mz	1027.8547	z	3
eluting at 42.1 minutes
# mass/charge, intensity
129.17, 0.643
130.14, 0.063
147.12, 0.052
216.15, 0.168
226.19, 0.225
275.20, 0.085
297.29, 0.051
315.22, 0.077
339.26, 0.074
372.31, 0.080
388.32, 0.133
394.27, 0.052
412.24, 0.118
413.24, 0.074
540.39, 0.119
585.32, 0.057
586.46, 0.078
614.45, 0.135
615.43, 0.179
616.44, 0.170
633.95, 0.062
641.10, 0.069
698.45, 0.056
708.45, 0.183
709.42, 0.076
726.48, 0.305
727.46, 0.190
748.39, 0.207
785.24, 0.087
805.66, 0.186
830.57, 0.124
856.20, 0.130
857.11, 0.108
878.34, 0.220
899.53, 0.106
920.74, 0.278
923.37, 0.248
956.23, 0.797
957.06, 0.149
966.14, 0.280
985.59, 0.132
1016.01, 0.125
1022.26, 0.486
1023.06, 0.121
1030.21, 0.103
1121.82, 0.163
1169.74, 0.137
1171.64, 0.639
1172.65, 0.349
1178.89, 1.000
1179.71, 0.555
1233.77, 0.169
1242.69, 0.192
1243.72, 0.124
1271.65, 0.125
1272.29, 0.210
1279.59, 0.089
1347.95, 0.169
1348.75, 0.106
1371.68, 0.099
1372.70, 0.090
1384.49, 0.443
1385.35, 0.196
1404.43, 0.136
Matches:
1. VSKPKWPPEDDVCKTEAPEDVDLDLKK (99%)
Modified residues: none; Molecular formula: C136H217N33O46S; Explained intensity: 68%; Bond coverage: 15 of 26; Observed mass: 3080.542 Da
Peak labels:
147.12: y1
275.20: y2
388.32: y3
616.44: y5
830.57: y7
1171.64: y10
586.46: y10 2+
1242.69: y11
1371.68: y12
1178.89: y21 2+
1271.65: y22 2+
1384.49: y24 2+
923.37: y24 3+
966.14: y25 3+
315.22: b3
412.24: b4
540.39: b5
726.48: b6
1279.59: b11
805.66: b14 2+
856.20: b15 2+
920.74: b16 2+
956.23: b17 2+
1233.77: b22 2+
1347.95: b24 2+
1404.43: b25 2+
129.17: y1-H2O
1169.74: y21-H2O 2+
297.29: b3-H2O
394.27: b4-H2O
708.45: b6-H2O
698.45: a6
1022.26: precursor-H2O 3+
1172.65: y10 isotope
1243.72: y11 isotope
1372.70: y12 isotope

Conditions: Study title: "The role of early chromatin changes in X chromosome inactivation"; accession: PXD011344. The analysed material came from Mus musculus. Recorded for this sample: strain: TX1072 female embryonic stem cell line or derived clone; material: embryonic stem cell nuclear extract; extract: anti-FLAG immunoprecipitation, on-bead digest. Enzyme used for proteolysis: trypsin. Recorded with HCD fragmentation (instrument: Orbitrap Fusion). Fragments were measured at unit resolution, so match them within 0.5 m/z.